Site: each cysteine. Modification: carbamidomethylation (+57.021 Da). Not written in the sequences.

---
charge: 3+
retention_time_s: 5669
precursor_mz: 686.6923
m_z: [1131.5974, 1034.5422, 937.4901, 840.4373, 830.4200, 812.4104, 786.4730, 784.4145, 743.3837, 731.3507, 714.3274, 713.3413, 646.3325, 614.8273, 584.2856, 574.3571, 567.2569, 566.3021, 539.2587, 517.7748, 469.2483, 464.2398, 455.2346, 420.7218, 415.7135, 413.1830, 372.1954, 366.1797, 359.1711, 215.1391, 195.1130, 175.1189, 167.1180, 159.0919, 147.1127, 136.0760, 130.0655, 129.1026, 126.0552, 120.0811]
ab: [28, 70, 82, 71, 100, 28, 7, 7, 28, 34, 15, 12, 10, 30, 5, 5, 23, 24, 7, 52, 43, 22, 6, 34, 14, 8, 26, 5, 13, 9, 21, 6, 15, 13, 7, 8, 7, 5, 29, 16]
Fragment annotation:
* 175.12 = y1
* 646.33 = y6
* 743.38 = y7
* 372.20 = y7 2+
* 840.44 = y8
* 420.72 = y8 2+
* 937.49 = y9
* 469.25 = y9 2+
* 1034.54 = y10
* 517.77 = y10 2+
* 1131.60 = y11
* 566.30 = y11 2+
* 614.83 = y12 2+
* 584.29 = b6
* 731.35 = b7
* 830.42 = b8
* 413.18 = b4-NH3
* 567.26 = b6-NH3
* 713.34 = b7-H2O
* 714.33 = b7-NH3
* 812.41 = b8-H2O
* 167.12 = internal PP-CO
* 195.11 = internal PP
* 359.17 = internal FGPG
* 120.08 = imm. F
* 136.08 = imm. Y
Top candidate: QPFGPGFVPPPPPPPYGPGR
Match confidence: 0.99
Close rivals: none
Elemental formula: C101H140N24O23
Intensity explained: 85%
Protein: Submaxillary gland androgen-regulated protein 3B (SMR3B, P02814)
Taxon: Homo sapiens
Precursor neutral mass: 2057.055 Da
Stretches of unproven order: Q1-G6, P15-G19

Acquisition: This one is from Homo sapiens. Sample details: material: saliva; clinical group: healthy; fraction: 7. MS/MS fragmentation: HCD.